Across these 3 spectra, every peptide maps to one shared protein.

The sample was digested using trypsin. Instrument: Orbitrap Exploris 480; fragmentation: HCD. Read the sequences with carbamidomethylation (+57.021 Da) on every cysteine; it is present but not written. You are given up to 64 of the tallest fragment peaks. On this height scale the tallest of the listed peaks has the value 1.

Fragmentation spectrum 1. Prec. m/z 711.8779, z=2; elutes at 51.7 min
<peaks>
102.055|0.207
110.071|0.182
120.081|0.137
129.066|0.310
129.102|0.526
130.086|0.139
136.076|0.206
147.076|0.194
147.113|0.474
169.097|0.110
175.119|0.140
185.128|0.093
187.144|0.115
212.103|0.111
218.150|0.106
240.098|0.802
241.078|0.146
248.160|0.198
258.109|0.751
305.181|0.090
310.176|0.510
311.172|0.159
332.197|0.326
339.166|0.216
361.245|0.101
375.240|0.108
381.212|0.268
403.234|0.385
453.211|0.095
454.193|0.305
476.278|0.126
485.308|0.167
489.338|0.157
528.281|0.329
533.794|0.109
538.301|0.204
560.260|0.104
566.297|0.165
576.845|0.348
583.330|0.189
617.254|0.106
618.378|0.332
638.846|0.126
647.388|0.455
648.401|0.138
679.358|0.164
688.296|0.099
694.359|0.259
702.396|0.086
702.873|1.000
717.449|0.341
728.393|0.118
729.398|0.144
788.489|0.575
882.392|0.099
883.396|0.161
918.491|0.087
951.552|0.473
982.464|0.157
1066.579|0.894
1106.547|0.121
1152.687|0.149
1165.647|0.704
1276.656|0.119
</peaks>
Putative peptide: EQVDYAVEKLTK - near certain, 99%
Labelled peaks: 147.113 y_1; 248.160 y_2; 361.245 y_3; 489.338 y_4; 618.378 y_5; 717.449 y_6; 788.489 y_7; 951.552 y_8; 476.278 y_8++; 1066.579 y_9; 533.794 y_9++; 1165.647 y_10; 583.330 y_10++; 258.109 b_2; 1276.656 b_11; 129.102 y_1-H2O; 130.086 y_1-NH3; 638.846 y_11-NH3++; 240.098 b_2-H2O; 241.078 b_2-NH3; 339.166 b_3-H2O; 454.193 b_4-H2O; 617.254 b_5-H2O; 688.296 b_6-H2O; 102.055 a_1; 702.873 precursor-H2O++; 136.076 immonium Y

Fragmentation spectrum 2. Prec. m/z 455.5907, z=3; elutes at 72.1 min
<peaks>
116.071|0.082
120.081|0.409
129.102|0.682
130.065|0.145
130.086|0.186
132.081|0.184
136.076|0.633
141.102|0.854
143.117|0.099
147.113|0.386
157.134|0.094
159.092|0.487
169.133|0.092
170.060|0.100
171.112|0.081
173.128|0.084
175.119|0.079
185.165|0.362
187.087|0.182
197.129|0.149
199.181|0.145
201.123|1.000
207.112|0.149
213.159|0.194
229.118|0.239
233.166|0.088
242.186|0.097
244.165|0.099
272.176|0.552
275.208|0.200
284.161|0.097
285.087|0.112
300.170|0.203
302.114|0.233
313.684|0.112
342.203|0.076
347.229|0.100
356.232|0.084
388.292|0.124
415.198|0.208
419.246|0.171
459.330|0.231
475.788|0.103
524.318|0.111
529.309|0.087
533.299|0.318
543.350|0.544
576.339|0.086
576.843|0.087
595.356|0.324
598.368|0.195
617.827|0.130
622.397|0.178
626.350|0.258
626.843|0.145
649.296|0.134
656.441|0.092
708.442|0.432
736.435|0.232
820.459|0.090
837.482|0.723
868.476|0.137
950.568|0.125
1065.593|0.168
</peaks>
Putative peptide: LWDITNYALKK - near certain, 99%
Labelled peaks: 147.113 y_1; 275.208 y_2; 388.292 y_3; 459.330 y_4; 622.397 y_5; 736.435 y_6; 837.482 y_7; 419.246 y_7++; 950.568 y_8; 475.788 y_8++; 1065.593 y_9; 533.299 y_9++; 300.170 b_2; 415.198 b_3; 129.102 y_1-H2O; 130.086 y_1-NH3; 820.459 y_7-NH3; 617.827 y_10-NH3++; 272.176 a_2; 136.076 immonium Y; 159.092 immonium W
Looks chimeric with: KGAVPAALIPVSIK [z=3] - 347.229 y_3; 356.232 b_4; 524.318 b_6; 543.350 y_5; 595.356 b_7; 708.442 b_8

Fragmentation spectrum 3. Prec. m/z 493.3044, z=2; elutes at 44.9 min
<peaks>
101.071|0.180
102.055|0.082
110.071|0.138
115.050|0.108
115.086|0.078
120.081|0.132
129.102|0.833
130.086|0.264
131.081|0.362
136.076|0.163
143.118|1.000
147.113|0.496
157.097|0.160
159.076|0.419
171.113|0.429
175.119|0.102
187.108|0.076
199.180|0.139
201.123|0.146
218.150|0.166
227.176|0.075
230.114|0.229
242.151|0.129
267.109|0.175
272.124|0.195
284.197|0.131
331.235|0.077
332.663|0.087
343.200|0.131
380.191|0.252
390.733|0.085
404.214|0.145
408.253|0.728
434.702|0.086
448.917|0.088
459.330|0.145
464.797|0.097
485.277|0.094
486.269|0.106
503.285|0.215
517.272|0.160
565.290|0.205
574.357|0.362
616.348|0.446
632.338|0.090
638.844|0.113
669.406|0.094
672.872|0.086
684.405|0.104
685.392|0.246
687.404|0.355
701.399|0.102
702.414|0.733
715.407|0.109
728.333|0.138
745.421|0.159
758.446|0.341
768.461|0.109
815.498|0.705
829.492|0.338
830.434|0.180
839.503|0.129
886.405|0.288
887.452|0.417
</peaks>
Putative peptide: GLLQDKLAK - near certain, 99%
Labelled peaks: 147.113 y_1; 218.150 y_2; 331.235 y_3; 459.330 y_4; 574.357 y_5; 702.414 y_6; 815.498 y_7; 408.253 y_7++; 464.797 y_8++; 171.113 b_2; 284.197 b_3; 768.461 b_7; 839.503 b_8; 129.102 y_1-H2O; 130.086 y_1-NH3; 201.123 y_2-NH3; 684.405 y_6-H2O; 685.392 y_6-NH3; 343.200 y_6-NH3++; 143.118 a_2; 199.180 int(LL-CO); 227.176 int(LL); 242.151 int(LQ); 101.071 immonium Q
Looks chimeric with: VGDVVNVER [z=2] - 157.097 b_2; 175.119 y_1; 272.124 b_3; 517.272 y_4; 715.407 y_6; 830.434 y_7

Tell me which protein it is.
Aminotransferase class I/II-fold pyridoxal phosphate-dependent enzyme (DW712_12565, A0A139KR80, Bacteroides intestinalis).

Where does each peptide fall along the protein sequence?
GLLQDKLAK (2-10), LWDITNYALKK (299-309), EQVDYAVEKLTK (375-386).

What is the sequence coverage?
Residues covered: 32; residues in the protein: 395; coverage: 8%.